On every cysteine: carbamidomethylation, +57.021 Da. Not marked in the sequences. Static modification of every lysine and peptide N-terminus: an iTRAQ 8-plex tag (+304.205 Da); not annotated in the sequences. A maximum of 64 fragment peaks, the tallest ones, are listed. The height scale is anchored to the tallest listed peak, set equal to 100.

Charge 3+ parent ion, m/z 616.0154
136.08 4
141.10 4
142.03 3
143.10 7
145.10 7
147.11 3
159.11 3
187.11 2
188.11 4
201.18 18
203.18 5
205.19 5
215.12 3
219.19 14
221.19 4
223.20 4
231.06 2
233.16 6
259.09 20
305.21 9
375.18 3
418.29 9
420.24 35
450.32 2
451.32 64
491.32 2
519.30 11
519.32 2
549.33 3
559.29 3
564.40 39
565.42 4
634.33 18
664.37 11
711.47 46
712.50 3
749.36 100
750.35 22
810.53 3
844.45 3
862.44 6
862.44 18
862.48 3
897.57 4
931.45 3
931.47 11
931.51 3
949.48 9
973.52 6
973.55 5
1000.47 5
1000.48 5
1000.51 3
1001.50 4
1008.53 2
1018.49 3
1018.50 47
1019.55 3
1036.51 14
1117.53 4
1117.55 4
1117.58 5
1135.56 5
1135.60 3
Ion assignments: y1 at 451.32, y2 at 564.40, y3 at 711.47, y4 at 810.53, y5 at 897.57, y9^2 at 664.37, b1 at 420.24, b2 at 519.30, b3 at 634.33, b4 at 749.36, b5 at 862.44, b6 at 949.48, b7 at 1036.51, b8 at 1135.56, b6-18 at 931.47, b7-18 at 1018.49, b8-18 at 1117.58, a2 at 491.32, int. SV-28 at 159.11, int. SV at 187.11, int. DD at 231.06, intact tag at 305.21
Assignment: DVDDLSSVFLK
Est. probability: 0.99
Calculated mass: 1845.0345 Da | Error: -5.5 ppm | Bonds covered: 10 of 10 | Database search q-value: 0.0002 | Measured neutral mass: 1845.024 Da

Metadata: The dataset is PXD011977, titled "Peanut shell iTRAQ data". The sample was prepared from Arachis hypogaea. Sample conditions: run type: fraction series; material: shell; extract: high-pH reversed-phase peptide fraction; itraq channels: mixed treatment conditions. Proteins were cut into peptides with trypsin. The spectra were recorded on TripleTOF 5600.